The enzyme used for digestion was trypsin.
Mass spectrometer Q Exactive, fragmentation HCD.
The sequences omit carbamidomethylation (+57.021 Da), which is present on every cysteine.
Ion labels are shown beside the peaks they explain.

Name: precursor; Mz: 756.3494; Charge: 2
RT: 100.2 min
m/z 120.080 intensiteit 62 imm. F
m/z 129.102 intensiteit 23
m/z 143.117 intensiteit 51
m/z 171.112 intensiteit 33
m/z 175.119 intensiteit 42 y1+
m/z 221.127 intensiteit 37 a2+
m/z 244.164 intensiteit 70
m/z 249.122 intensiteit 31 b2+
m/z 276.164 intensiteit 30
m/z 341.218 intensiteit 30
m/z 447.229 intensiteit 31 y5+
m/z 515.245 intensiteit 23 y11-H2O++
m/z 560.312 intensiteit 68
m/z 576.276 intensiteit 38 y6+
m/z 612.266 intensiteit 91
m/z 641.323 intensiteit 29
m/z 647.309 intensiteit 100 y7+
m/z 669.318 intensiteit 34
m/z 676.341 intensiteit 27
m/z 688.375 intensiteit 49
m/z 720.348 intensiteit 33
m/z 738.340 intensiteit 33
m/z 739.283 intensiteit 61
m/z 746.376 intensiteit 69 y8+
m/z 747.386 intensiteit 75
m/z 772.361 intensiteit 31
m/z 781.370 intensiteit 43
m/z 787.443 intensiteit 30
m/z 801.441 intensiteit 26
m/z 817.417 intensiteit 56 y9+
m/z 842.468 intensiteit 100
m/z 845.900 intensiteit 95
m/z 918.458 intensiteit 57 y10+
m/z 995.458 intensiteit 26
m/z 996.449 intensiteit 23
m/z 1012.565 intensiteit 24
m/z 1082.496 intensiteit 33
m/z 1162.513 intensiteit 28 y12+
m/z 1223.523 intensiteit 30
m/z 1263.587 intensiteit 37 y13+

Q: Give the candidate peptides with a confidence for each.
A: FTTDETAVAEGGSAR 99%